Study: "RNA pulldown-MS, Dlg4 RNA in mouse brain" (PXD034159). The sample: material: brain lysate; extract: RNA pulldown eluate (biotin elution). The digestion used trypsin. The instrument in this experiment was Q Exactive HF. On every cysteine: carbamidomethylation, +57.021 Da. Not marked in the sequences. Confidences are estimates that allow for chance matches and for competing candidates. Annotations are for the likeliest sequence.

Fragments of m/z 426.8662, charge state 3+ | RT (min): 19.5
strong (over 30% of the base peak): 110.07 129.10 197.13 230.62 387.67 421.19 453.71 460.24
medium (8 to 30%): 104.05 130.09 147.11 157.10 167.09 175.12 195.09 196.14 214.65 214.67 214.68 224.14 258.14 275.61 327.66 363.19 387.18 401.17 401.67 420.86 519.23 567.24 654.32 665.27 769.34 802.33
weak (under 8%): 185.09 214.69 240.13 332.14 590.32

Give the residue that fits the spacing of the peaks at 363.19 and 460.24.
Spacing 97.05 -> proline (P), residue mass 97.05.

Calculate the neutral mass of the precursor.
1277.577 Da, where the mass equals 3 times (m/z − 1.00728).

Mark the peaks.
147.11 = y1+, 363.19 = y3+, 460.24 = y4+, 230.62 = y4++, 654.32 = y6+, 327.66 = y6++, 769.34 = y7+, 453.71 = y8++, 519.23 = y9++, 129.10 = y1-H2O+, 130.09 = y1-NH3+, 258.14 = y2-H2O+, 224.14 = b2-H2O+, 665.27 = b6-NH3+, 802.33 = b7-NH3+, 401.17 = b7-H2O++, 401.67 = b7-NH3++, 420.86 = p-H2O+++, 421.19 = p-NH3+++, 157.10 = internal PS-CO, 167.09 = internal GH-CO, 185.09 = internal PS, 195.09 = internal GH, 104.05 = Imm-M, 110.07 = Imm-H

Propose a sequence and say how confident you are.
#1 QLMHN[Deamidated]GHPSEK (99%)

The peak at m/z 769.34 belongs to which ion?
The m/z 769.34 peak is y7+, meaning the last 7 residues (NGHPSEK), charge 1+.

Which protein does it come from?
Spectrin beta chain, non-erythrocytic 1 (Sptbn1, Q62261), residues 914 to 924.

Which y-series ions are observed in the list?
y1, y3, y4, y6, y7, y8 and y9.

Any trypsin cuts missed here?
Zero.